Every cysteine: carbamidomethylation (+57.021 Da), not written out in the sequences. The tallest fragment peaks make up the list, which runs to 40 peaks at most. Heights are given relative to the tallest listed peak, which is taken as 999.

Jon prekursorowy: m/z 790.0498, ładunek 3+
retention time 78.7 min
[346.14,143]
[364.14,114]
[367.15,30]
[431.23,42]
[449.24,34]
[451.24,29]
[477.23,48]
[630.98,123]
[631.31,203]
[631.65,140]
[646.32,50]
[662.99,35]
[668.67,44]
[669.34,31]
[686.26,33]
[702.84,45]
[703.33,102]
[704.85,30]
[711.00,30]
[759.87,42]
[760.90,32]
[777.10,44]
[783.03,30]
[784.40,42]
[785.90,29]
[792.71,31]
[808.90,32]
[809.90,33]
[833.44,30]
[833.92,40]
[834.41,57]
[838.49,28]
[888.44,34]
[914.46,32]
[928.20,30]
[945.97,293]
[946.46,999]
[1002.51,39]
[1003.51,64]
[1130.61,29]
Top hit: no confident match
Measured neutral mass: 2367.128 Da

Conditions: Sample species: Homo sapiens. Experimental condition: material: esophagogastric junction tissue. Digestion enzyme: trypsin. MS/MS acquired on autoflex.